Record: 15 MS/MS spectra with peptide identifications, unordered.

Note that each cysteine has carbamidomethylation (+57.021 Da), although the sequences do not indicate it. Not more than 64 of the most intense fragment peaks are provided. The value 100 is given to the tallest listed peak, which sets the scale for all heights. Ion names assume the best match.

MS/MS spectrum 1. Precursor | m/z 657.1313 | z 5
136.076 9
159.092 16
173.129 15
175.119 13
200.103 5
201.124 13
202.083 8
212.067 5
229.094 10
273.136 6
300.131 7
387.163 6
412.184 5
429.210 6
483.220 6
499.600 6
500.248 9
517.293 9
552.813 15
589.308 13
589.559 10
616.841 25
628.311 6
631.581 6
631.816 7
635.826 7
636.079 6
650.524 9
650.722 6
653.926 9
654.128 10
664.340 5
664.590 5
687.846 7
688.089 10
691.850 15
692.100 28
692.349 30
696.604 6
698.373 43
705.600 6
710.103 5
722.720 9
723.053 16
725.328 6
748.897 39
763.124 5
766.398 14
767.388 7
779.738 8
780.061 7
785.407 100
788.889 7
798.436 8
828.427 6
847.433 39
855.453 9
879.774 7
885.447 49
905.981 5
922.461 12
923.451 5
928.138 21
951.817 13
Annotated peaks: [(175.119, "y(1)"), (517.293, "y(8)++"), (552.813, "y(9)++"), (616.841, "y(10)++"), (698.373, "y(11)++"), (748.897, "y(12)++"), (499.600, "y(12)+++"), (798.436, "y(13)++"), (855.453, "y(14)++"), (905.981, "y(15)++"), (722.720, "y(18)+++"), (766.398, "y(19)+++"), (785.407, "y(20)+++"), (847.433, "y(21)+++"), (885.447, "y(22)+++"), (928.138, "y(23)+++"), (951.817, "y(24)+++"), (201.124, "b(2)"), (429.210, "b(4)"), (500.248, "b(5)"), (628.311, "b(6)"), (412.184, "b(4)-NH3"), (483.220, "b(5)-NH3"), (725.328, "b(7)-NH3"), (173.129, "a(2)"), (200.103, "int. AQ"), (202.083, "int. SN"), (229.094, "int. NN"), (300.131, "int. NNA"), (387.163, "int. SNNA"), (136.076, "immonium Y"), (159.092, "immonium W"), (723.053, "y(18)+++ isotope")]
Interpretation: LSNNAQNWGMQRATNVTYQAHHVSRNKR, confident, 99%
Formula: C137H217N51O42S
Order not fixed by the main ion series: L1-S2, Q11-A13, H21-K27

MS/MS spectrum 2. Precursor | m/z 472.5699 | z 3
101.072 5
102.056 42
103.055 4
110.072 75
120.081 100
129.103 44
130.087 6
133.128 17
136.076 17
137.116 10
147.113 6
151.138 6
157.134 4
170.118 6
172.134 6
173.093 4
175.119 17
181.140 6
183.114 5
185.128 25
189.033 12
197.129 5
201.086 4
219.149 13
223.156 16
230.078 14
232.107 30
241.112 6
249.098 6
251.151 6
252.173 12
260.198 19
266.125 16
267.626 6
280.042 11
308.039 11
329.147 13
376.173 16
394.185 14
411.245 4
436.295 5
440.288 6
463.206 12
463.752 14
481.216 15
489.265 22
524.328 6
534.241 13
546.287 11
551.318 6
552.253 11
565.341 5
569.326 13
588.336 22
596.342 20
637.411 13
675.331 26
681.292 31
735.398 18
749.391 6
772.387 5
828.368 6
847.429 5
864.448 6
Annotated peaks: [(147.113, "y(1)"), (260.198, "y(2)"), (489.265, "y(4)"), (588.336, "y(5)"), (735.398, "y(6)"), (864.448, "y(7)"), (266.125, "b(2)"), (394.185, "b(3)"), (481.216, "b(4)"), (241.112, "b(4)++"), (552.253, "b(5)"), (681.292, "b(6)"), (828.368, "b(7)"), (129.103, "y(1)-H2O"), (130.087, "y(1)-NH3"), (847.429, "y(7)-NH3"), (249.098, "b(2)-NH3"), (376.173, "b(3)-H2O"), (463.206, "b(4)-H2O"), (232.107, "b(4)-H2O++"), (534.241, "b(5)-H2O"), (267.626, "b(5)-H2O++"), (173.093, "int. AE-CO"), (201.086, "int. AE"), (230.078, "int. ND"), (329.147, "int. VND"), (101.072, "immonium Q"), (102.056, "immonium E"), (110.072, "immonium H"), (120.081, "immonium F")]
Interpretation: HQQSAEFVNDLK, confident, 99%
Formula: C61H94N18O21
Order not fixed by the main ion series: H1-Q2, N9-D10

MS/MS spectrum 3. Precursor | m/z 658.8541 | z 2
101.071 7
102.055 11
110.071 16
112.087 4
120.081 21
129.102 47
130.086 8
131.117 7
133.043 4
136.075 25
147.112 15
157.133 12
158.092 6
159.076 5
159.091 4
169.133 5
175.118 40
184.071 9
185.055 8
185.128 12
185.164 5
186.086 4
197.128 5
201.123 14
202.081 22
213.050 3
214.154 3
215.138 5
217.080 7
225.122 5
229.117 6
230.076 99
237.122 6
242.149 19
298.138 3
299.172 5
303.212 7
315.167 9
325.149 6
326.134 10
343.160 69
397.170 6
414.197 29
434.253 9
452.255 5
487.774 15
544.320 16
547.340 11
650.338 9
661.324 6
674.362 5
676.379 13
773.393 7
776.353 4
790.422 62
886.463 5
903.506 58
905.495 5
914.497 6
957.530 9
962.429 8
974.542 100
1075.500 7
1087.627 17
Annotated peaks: [(175.118, "y(1)"), (303.212, "y(2)"), (434.253, "y(3)"), (547.340, "y(4)"), (676.379, "y(5)"), (790.422, "y(6)"), (903.506, "y(7)"), (452.255, "y(7)++"), (974.542, "y(8)"), (487.774, "y(8)++"), (1087.627, "y(9)"), (544.320, "y(9)++"), (230.076, "b(2)"), (343.160, "b(3)"), (414.197, "b(4)"), (158.092, "y(1)-NH3"), (773.393, "y(6)-NH3"), (213.050, "b(2)-NH3"), (325.149, "b(3)-H2O"), (326.134, "b(3)-NH3"), (397.170, "b(4)-NH3"), (202.081, "a(2)"), (315.167, "a(3)"), (650.338, "prec-NH3++"), (157.133, "int. IA-CO"), (185.128, "int. IA"), (201.123, "int. DI-CO"), (229.117, "int. DI"), (299.172, "int. AIN"), (102.055, "immonium E"), (112.087, "immonium R-NH3")]
Interpretation: NDIAINELMKR, confident, 99%
Formula: C55H97N17O18S
Order not fixed by the main ion series: N1-D2

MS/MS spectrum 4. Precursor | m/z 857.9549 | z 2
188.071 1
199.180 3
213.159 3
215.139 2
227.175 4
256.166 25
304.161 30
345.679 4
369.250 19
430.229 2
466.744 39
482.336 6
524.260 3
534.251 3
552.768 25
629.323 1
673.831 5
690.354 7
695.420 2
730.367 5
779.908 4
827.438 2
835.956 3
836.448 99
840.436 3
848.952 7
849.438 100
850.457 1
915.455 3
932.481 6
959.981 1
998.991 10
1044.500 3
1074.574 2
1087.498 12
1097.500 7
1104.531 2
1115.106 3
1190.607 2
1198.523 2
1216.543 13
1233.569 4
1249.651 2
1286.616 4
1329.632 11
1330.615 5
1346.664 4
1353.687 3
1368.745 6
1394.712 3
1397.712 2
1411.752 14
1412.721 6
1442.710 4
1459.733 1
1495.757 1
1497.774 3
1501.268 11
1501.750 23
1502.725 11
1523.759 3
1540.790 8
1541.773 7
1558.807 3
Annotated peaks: [(304.161, "y(2)"), (534.251, "y(4)"), (690.354, "y(5)"), (932.481, "y(7)"), (466.744, "y(7)++"), (524.260, "y(8)++"), (1104.531, "y(9)"), (552.768, "y(9)++"), (1233.569, "y(10)"), (1346.664, "y(11)"), (673.831, "y(11)++"), (1459.733, "y(12)"), (730.367, "y(12)++"), (1558.807, "y(13)"), (779.908, "y(13)++"), (256.166, "b(2)"), (369.250, "b(3)"), (482.336, "b(4)"), (1411.752, "b(12)"), (1540.790, "b(13)"), (915.455, "y(7)-NH3"), (1087.498, "y(9)-NH3"), (1216.543, "y(10)-NH3"), (1329.632, "y(11)-NH3"), (1442.710, "y(12)-NH3"), (1541.773, "y(13)-NH3"), (1394.712, "b(12)-NH3"), (1523.759, "b(13)-NH3"), (848.952, "prec-H2O++"), (849.438, "prec-NH3++"), (199.180, "int. II-CO"), (213.159, "int. VI"), (227.175, "int. II")]
Interpretation: [+43.0058]-LVIIEGDLERTEER, confident, 99%
Formula: C72H123N21O27
Order not fixed by the main ion series: L8-E9, T11-E12

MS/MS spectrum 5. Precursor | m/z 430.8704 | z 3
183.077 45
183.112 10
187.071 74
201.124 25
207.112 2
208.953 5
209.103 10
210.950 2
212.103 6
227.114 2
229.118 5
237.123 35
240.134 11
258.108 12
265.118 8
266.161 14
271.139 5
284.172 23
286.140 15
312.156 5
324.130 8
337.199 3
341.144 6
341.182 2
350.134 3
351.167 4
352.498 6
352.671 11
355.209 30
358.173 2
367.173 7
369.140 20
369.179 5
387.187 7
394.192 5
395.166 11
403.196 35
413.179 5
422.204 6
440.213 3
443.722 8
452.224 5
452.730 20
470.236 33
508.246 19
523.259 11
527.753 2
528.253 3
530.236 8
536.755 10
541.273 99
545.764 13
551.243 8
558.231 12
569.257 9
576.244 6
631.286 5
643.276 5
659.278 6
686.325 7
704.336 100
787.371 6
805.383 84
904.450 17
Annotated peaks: [(284.172, "y(2)"), (355.209, "y(3)"), (470.236, "y(4)"), (541.273, "y(5)"), (271.139, "y(5)++"), (704.336, "y(6)"), (352.671, "y(6)++"), (805.383, "y(7)"), (403.196, "y(7)++"), (904.450, "y(8)"), (452.730, "y(8)++"), (545.764, "y(10)++"), (258.108, "b(3)"), (266.161, "y(2)-H2O"), (337.199, "y(3)-H2O"), (452.224, "y(4)-H2O"), (523.259, "y(5)-H2O"), (686.325, "y(6)-H2O"), (787.371, "y(7)-H2O"), (394.192, "y(7)-H2O++"), (443.722, "y(8)-H2O++"), (508.246, "y(9)-H2O++"), (536.755, "y(10)-H2O++"), (183.077, "b(2)-H2O"), (369.140, "b(4)-H2O"), (569.257, "b(6)-H2O"), (183.112, "int. VT-H2O"), (187.071, "int. GE"), (201.124, "int. VT"), (209.103, "int. AH"), (229.118, "int. EV"), (237.123, "int. TY-CO"), (265.118, "int. TY"), (286.140, "int. GEV"), (324.130, "int. DAH"), (350.134, "int. YAD"), (387.187, "int. GEVT"), (395.166, "int. ADAH")]
Interpretation: Q[+0.9840]AGEVTYADAHK, confident, 99%
Formula: C55H83N15O21
Order not fixed by the main ion series: Q1-A2, H11-K12

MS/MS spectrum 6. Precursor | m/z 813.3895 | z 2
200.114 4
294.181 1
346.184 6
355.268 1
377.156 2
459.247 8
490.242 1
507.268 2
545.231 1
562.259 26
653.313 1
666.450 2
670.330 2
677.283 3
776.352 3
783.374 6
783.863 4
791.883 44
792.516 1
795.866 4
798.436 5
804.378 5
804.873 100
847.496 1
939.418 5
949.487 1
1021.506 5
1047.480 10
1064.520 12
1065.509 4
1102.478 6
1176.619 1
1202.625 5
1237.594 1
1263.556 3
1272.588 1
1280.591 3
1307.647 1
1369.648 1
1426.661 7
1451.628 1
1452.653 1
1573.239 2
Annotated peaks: [(346.184, "y(3)"), (562.259, "y(5)"), (677.283, "y(6)"), (776.352, "y(7)"), (939.418, "y(8)"), (1102.478, "y(9)"), (1272.588, "y(11)"), (1369.648, "y(12)"), (1426.661, "y(13)"), (200.114, "b(1)"), (949.487, "b(8)"), (1064.520, "b(9)"), (1280.591, "b(11)"), (545.231, "y(5)-NH3"), (507.268, "b(5)-NH3"), (670.330, "b(6)-NH3"), (1047.480, "b(9)-NH3"), (1263.556, "b(11)-NH3"), (804.378, "prec-H2O++"), (804.873, "prec-NH3++")]
Interpretation: [+43.0058]-RGPGLYYVDSEGNR, confident, 99%
Formula: C69H104N22O24
Order not fixed by the main ion series: G4-L5, S10-E11, G12-R14

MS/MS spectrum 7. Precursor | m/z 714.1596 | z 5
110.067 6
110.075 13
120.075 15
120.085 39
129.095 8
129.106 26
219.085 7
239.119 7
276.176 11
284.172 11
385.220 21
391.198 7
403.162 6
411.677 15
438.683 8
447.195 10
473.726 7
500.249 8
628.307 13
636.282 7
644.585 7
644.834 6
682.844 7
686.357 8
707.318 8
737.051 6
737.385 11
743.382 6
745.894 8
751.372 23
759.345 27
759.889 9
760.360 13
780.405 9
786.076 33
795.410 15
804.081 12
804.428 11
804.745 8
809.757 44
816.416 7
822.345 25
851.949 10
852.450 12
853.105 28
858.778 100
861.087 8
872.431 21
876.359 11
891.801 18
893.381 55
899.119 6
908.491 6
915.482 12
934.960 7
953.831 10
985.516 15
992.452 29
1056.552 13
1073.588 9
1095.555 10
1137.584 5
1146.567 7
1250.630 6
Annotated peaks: [(284.172, "y(2)"), (385.220, "y(3)"), (500.249, "y(4)"), (628.307, "y(5)"), (759.345, "y(6)"), (872.431, "y(7)"), (985.516, "y(8)"), (1056.552, "y(9)"), (1250.630, "y(11)"), (682.844, "y(12)++"), (751.372, "y(13)++"), (737.051, "y(19)+++"), (786.076, "y(20)+++"), (809.757, "y(21)+++"), (858.778, "y(22)+++"), (891.801, "y(23)+++"), (915.482, "y(24)+++"), (953.831, "y(25)+++"), (391.198, "b(3)"), (636.282, "b(5)"), (707.318, "b(6)"), (822.345, "b(7)"), (411.677, "b(7)++"), (893.381, "b(8)"), (447.195, "b(8)++"), (992.452, "b(9)"), (934.960, "b(16)++"), (861.087, "b(23)+++"), (403.162, "b(7)-NH3++"), (876.359, "b(8)-NH3"), (438.683, "b(8)-NH3++"), (737.385, "y(19)+++ isotope")]
Interpretation: FKDMNADAVFAFQLRNPVHNGHALLMQDTHK via the M+1 peak, fairly confident, 90%
Formula: C158H241N47O44S2
Order not fixed by the main ion series: F1-D3, M4-N5, Q13-N16, P17-V18, G21-H22, H30-K31

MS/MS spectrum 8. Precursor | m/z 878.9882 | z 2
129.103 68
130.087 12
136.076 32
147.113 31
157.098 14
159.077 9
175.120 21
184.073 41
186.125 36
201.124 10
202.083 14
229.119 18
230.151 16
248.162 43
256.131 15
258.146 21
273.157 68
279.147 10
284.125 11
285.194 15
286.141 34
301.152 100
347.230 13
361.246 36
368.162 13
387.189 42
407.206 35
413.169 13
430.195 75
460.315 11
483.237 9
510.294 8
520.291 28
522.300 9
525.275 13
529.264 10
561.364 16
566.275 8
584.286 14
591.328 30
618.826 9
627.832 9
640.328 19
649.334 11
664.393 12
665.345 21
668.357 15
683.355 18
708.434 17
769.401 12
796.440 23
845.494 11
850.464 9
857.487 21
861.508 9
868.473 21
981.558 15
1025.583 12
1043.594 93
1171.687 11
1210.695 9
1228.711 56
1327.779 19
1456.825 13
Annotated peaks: [(147.113, "y(1)"), (248.162, "y(2)"), (361.246, "y(3)"), (460.315, "y(4)"), (561.364, "y(5)"), (708.434, "y(6)"), (845.494, "y(7)"), (1043.594, "y(9)"), (522.300, "y(9)++"), (1171.687, "y(10)"), (1228.711, "y(11)"), (1327.779, "y(12)"), (664.393, "y(12)++"), (1456.825, "y(13)"), (202.083, "b(2)"), (301.152, "b(3)"), (430.195, "b(4)"), (529.264, "b(5)"), (525.275, "b(10)++"), (649.334, "b(12)++"), (129.103, "y(1)-H2O"), (130.087, "y(1)-NH3"), (230.151, "y(2)-H2O"), (1025.583, "y(9)-H2O"), (1210.695, "y(11)-H2O"), (184.073, "b(2)-H2O"), (640.328, "b(12)-H2O++"), (273.157, "a(3)"), (157.098, "int. GV"), (186.125, "int. GK"), (201.124, "int. TV"), (229.119, "int. VE"), (285.194, "int. VGK"), (286.141, "int. GVE"), (483.237, "int. PTHF"), (584.286, "int. PTHFT"), (683.355, "int. PTHFTV")]
Interpretation: [+43.0058]-TGVEVGKPTHFTVLTK, confident, 99%
Formula: C79H129N21O24
Order not fixed by the main ion series: T1-G2, P8-T9

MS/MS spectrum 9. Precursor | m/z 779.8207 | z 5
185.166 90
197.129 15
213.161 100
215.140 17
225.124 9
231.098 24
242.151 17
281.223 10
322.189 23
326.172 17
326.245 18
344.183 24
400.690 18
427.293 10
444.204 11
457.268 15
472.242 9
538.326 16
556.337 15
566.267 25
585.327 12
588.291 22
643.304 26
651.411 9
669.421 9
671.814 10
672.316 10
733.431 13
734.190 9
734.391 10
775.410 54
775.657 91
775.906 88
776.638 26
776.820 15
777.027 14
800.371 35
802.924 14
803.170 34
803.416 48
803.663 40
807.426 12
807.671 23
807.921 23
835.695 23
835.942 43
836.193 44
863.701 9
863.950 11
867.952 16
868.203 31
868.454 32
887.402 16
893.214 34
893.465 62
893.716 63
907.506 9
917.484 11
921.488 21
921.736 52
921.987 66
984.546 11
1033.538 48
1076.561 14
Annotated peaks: [(322.189, "y(2)"), (588.291, "y(4)"), (800.371, "y(6)"), (400.690, "y(6)++"), (887.402, "y(7)"), (444.204, "y(7)++"), (566.267, "y(9)++"), (643.304, "y(11)++"), (671.814, "y(12)++"), (1033.538, "y(27)+++"), (213.161, "b(2)"), (326.245, "b(3)"), (427.293, "b(4)"), (556.337, "b(5)"), (669.421, "b(6)"), (538.326, "b(5)-H2O"), (651.411, "b(6)-H2O"), (185.166, "a(2)"), (326.172, "int. LTE-H2O"), (344.183, "int. LTE"), (457.268, "int. LLTE"), (472.242, "int. TELQ"), (672.316, "y(12)++ isotope")]
Interpretation: VLLTELQPDTTYIVRVRMLTPLGPGPFSPDHEFR, fairly confident, 90%
Formula: C178H280N46O50S
Order not fixed by the main ion series: V1-L2, P8-L22, P24-G25, P26-F27, P29-D30, H31-E32, F33-R34

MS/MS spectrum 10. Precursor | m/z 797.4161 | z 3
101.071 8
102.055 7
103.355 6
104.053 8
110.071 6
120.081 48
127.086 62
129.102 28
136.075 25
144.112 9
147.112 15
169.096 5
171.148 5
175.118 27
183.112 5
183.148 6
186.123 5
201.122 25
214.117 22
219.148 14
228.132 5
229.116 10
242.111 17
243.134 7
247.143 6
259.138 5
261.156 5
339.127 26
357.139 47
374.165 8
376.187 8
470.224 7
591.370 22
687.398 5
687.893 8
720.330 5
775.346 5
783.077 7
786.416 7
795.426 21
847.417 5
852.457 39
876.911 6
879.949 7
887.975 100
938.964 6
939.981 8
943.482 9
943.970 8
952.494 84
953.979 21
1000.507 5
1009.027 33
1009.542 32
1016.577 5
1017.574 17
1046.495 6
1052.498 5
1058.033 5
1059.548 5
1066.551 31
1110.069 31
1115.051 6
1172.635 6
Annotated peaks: [(175.118, "y(1)"), (591.370, "y(4)"), (795.426, "y(13)++"), (852.457, "y(14)++"), (887.975, "y(15)++"), (952.494, "y(16)++"), (1009.027, "y(17)++"), (1066.551, "y(18)++"), (1110.069, "y(19)++"), (259.138, "b(2)"), (374.165, "b(3)"), (1059.548, "y(8)-NH3"), (786.416, "y(13)-H2O++"), (943.482, "y(16)-H2O++"), (943.970, "y(16)-NH3++"), (1000.507, "y(17)-NH3++"), (1058.033, "y(18)-NH3++"), (242.111, "b(2)-NH3"), (357.139, "b(3)-NH3"), (470.224, "b(4)-NH3"), (144.112, "a(1)"), (186.123, "int. NV-CO"), (201.122, "int. DL-CO"), (214.117, "int. NV"), (229.116, "int. DL"), (243.134, "int. LE"), (376.187, "int. IDF"), (101.071, "immonium Q"), (102.055, "immonium E"), (120.081, "immonium F")]
Interpretation: [+43.0058]-KSDLEANVEALTQEIDFLRR, fairly confident, 90%
Formula: C102H168N30O36
Order not fixed by the main ion series: V8-D16, F17-R19

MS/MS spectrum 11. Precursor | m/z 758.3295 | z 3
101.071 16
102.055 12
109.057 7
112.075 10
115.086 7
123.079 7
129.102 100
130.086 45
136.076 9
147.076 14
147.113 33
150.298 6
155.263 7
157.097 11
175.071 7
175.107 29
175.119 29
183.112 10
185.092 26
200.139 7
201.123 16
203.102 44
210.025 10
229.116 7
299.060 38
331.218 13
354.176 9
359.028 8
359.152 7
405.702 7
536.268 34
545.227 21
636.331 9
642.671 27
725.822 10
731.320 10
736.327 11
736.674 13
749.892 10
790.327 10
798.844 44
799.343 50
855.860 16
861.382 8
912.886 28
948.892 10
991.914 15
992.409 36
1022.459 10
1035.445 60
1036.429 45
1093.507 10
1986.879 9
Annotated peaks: [(175.119, "y(1)"), (331.218, "y(2)"), (798.844, "y(12)++"), (855.860, "y(13)++"), (912.886, "y(14)++"), (991.914, "y(16)++"), (1035.445, "y(17)++"), (203.102, "b(2)"), (790.327, "y(12)-NH3++"), (185.092, "b(2)-H2O"), (359.152, "b(4)-H2O"), (545.227, "b(6)-NH3"), (175.107, "a(2)"), (101.071, "immonium Q"), (102.055, "immonium E"), (136.076, "immonium Y"), (799.343, "y(12)++ isotope"), (992.409, "y(16)++ isotope")]
Interpretation: TTSSANNPNLMYQDECDRR via the M+1 peak, fairly confident, 90%
Formula: C89H142N30O36S2
Order not fixed by the main ion series: S4-A5, P8-D17

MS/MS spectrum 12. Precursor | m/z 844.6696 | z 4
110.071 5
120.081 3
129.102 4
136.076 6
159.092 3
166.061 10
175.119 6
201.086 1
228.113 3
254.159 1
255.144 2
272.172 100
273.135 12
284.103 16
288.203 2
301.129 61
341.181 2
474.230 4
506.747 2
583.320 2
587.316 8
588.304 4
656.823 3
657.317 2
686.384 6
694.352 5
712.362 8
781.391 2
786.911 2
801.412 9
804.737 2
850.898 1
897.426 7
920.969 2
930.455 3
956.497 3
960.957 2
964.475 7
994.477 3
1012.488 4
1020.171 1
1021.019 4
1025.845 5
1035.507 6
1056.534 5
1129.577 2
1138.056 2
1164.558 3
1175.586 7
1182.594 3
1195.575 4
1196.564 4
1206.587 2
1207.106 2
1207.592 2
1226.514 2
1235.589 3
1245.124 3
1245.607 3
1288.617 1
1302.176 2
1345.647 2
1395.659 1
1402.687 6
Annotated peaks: [(175.119, "y(1)"), (272.172, "y(2)"), (474.230, "y(4)"), (587.316, "y(5)"), (686.384, "y(6)"), (801.412, "y(7)"), (964.475, "y(8)"), (1035.507, "y(9)"), (1164.558, "y(10)"), (1235.589, "y(11)"), (1182.594, "y(21)++"), (1025.845, "y(27)+++"), (301.129, "b(2)"), (1012.488, "b(8)"), (506.747, "b(8)++"), (1206.587, "b(21)++"), (804.737, "b(21)+++"), (1345.647, "b(23)++"), (897.426, "b(23)+++"), (930.455, "b(24)+++"), (254.159, "y(2)-H2O"), (255.144, "y(2)-NH3"), (994.477, "b(8)-H2O"), (273.135, "a(2)"), (201.086, "int. AE"), (341.181, "int. PDK"), (583.320, "int. PDKNK"), (712.362, "int. PDKNKE"), (110.071, "immonium H"), (120.081, "immonium F"), (136.076, "immonium Y")]
Interpretation: YHPDKNKEPGAEEKFKEIAEAYDVLSDPR, fairly confident, 90%
Formula: C150H227N39O50
Order not fixed by the main ion series: Y1-H2, P3-E8, P9-I18, S26-D27

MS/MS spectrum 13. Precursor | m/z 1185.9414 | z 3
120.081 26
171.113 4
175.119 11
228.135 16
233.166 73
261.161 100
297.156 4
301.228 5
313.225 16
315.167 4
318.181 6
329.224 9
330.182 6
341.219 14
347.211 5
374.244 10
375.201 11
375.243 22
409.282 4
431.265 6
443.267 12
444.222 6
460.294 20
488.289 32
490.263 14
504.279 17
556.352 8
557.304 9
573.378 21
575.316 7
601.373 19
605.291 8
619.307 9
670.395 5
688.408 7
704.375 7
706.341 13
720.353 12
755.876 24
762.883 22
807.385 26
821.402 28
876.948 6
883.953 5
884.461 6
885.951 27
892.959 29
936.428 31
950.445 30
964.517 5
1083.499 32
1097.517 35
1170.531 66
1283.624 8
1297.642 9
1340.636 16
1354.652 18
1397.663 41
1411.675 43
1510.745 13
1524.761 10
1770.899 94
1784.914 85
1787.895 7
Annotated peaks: [(175.119, "y(1)"), (504.279, "y(4)"), (619.307, "y(5)"), (720.353, "y(6)"), (821.402, "y(7)"), (950.445, "y(8)"), (1097.517, "y(9)"), (1297.642, "y(11)"), (1354.652, "y(12)"), (1411.675, "y(13)"), (706.341, "y(13)++"), (1524.761, "y(14)"), (762.883, "y(14)++"), (1784.914, "y(16)"), (892.959, "y(16)++"), (883.953, "y(16)-H2O++"), (228.135, "int. IGG"), (315.167, "int. GGLS"), (318.181, "int. FIG"), (341.219, "int. IGGL"), (374.244, "int. LFI"), (375.201, "int. FIGG"), (431.265, "int. LFIG"), (120.081, "immonium F"), (884.461, "y(16)-H2O++ isotope")]
Interpretation: M[+15.9949]SKSESPKEPEQLRKLFIGGLSFETTDESLR, fairly confident, 90%
Formula: C154H251N41O53S
Order not fixed by the main ion series: M1-K15, L16-F17, L21-S22, E28-L30

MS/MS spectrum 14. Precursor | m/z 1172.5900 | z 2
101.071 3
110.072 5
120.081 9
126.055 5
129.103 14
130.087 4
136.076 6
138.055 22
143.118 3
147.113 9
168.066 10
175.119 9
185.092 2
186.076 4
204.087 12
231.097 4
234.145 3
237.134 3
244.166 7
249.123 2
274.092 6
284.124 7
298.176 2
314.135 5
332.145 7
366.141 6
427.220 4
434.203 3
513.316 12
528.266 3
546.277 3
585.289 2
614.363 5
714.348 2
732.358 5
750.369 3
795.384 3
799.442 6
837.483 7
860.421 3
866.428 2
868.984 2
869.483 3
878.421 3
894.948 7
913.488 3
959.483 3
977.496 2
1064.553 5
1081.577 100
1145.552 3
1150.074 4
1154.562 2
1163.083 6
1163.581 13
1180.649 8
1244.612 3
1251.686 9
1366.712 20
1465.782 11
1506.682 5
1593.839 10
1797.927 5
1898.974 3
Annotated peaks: [(175.119, "y(1)"), (513.316, "y(4)"), (614.363, "y(5)"), (799.442, "y(7)"), (913.488, "y(8)"), (1081.577, "y(10)"), (1180.649, "y(11)"), (1251.686, "y(12)"), (1366.712, "y(13)"), (1465.782, "y(14)"), (1593.839, "y(15)"), (1797.927, "y(17)"), (1898.974, "y(18)"), (231.097, "b(2)"), (332.145, "b(3)"), (546.277, "b(5)"), (750.369, "b(7)"), (878.421, "b(8)"), (977.496, "b(9)"), (1064.553, "y(10)-NH3"), (314.135, "b(3)-H2O"), (427.220, "b(4)-H2O"), (528.266, "b(5)-H2O"), (585.289, "b(6)-H2O"), (732.358, "b(7)-H2O"), (860.421, "b(8)-H2O"), (959.483, "b(9)-H2O"), (1145.552, "b(11)-H2O"), (1244.612, "b(12)-H2O"), (434.203, "int. TGFQ"), (101.071, "immonium Q"), (120.081, "immonium F")]
Interpretation: TETITGFQVDAVPANGQTPIQR via the M+1 peak, fairly confident, 90%
Formula: C101H163N29O35
Order not fixed by the main ion series: T1-E2, G6-F7, P13-A14, G16-Q17, P19-Q21

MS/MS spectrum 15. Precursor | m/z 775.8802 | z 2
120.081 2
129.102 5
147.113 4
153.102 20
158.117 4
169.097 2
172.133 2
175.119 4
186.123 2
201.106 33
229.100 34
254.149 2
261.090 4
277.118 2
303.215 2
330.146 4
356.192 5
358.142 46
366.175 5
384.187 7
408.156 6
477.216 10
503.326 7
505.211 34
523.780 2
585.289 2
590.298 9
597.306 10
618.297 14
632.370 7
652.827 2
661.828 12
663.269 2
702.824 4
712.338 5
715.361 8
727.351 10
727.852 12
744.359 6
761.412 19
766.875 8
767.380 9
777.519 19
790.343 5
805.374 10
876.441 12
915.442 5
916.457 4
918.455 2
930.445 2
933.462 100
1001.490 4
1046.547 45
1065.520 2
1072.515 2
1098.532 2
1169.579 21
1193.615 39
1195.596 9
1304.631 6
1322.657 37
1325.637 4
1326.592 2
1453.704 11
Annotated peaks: [(147.113, "y(1)"), (303.215, "y(2)"), (503.326, "y(4)"), (632.370, "y(5)"), (761.412, "y(6)"), (876.441, "y(7)"), (933.462, "y(8)"), (1046.547, "y(9)"), (523.780, "y(9)++"), (1193.615, "y(10)"), (597.306, "y(10)++"), (1322.657, "y(11)"), (661.828, "y(11)++"), (1453.704, "y(12)"), (727.351, "y(12)++"), (229.100, "b(2)"), (358.142, "b(3)"), (505.211, "b(4)"), (618.297, "b(5)"), (790.343, "b(7)"), (702.824, "b(12)++"), (129.102, "y(1)-H2O"), (915.442, "y(8)-H2O"), (1304.631, "y(11)-H2O"), (652.827, "y(11)-H2O++"), (201.106, "a(2)"), (330.146, "a(3)"), (477.216, "a(4)"), (590.298, "a(5)"), (766.875, "prec-H2O++"), (261.090, "int. MQ[+0.9840]"), (277.118, "int. Q[+0.9840]F"), (408.156, "int. MQ[+0.9840]F"), (120.081, "immonium F"), (727.852, "y(12)++ isotope"), (767.380, "prec-H2O++ isotope")]
Interpretation: PMQ[+0.9840]FLGDEETVRK, confident, 99%
Formula: C67H107N17O23S
Order not fixed by the main ion series: T10-V11

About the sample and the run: Taxonomy: Homo sapiens. Enzyme: trypsin. Ions fragmented via HCD.